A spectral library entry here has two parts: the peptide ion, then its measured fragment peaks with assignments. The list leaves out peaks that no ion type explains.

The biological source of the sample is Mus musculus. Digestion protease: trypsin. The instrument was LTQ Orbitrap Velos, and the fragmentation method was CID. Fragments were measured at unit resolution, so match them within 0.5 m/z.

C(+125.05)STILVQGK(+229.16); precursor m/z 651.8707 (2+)
376.24 9% y1
399.18 3% b3-H2O
417.17 2% b3
433.29 58% y2
434.34 3% y2 13C
512.19 14% b4-H2O
530.21 30% b4
531.16 4% b4 13C
561.35 90% y3
562.27 7% y3 13C
660.42 41% y4
661.39 6% y4 13C
742.36 100% b6
743.28 11% b6 13C
773.46 35% y5
774.47 3% y5 13C
870.51 13% b7
886.59 3% y6
927.39 8% b8
928.42 2% b8 13C
Conf.: 0.99